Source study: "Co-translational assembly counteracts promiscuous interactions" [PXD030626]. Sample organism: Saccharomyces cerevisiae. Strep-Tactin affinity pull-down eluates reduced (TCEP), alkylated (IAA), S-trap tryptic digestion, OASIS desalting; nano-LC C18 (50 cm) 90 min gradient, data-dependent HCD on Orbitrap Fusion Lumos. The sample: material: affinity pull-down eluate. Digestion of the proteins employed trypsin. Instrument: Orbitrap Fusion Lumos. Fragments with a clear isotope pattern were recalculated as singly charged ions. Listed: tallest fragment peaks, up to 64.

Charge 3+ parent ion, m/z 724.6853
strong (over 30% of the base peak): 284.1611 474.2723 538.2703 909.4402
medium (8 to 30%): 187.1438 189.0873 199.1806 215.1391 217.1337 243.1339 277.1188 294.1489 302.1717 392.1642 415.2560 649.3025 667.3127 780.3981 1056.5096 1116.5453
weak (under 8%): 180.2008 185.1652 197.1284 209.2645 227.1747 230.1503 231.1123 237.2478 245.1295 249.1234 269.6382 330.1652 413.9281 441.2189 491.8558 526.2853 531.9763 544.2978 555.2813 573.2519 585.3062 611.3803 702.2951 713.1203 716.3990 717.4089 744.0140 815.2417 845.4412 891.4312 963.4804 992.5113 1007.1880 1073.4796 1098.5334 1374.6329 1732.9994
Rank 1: STILETLDNEFELEPFM(ox)K
Assignment confidence: 99%
Mods: oxidation on M17
Monoisotopic mass: 2171.0344 Da
Precursor mass error: -0.2 ppm
Observed mass: 2171.034 Da
Fragment annotation:
* 294.1489 = y2
* 441.2189 = y3
* 538.2703 = y4
* 269.6382 = y4^2
* 667.3127 = y5
* 780.3981 = y6
* 909.4402 = y7
* 1056.5096 = y8
* 189.0873 = b2
* 302.1717 = b3
* 415.2560 = b4
* 544.2978 = b5
* 1116.5453 = b10
* 230.1503 = y2-CH4SO
* 277.1188 = y2-NH3
* 474.2723 = y4-CH4SO
* 649.3025 = y5-H2O
* 716.3990 = y6-CH4SO
* 845.4412 = y7-CH4SO
* 891.4312 = y7-H2O
* 992.5113 = y8-CH4SO
* 284.1611 = b3-H2O
* 526.2853 = b5-H2O
* 1098.5334 = b10-H2O
* 1374.6329 = b12-H2O
* 187.1438 = int(TI-CO)
* 197.1284 = int(TI-H2O)
* 199.1806 = int(IL-CO)
* 215.1391 = int(TI)
* 217.1337 = int(PF-CO)
* 227.1747 = int(IL)
* 243.1339 = int(LE)
* 245.1295 = int(PF)
* 330.1652 = int(TLD)
* 392.1642 = int(PFM(ox))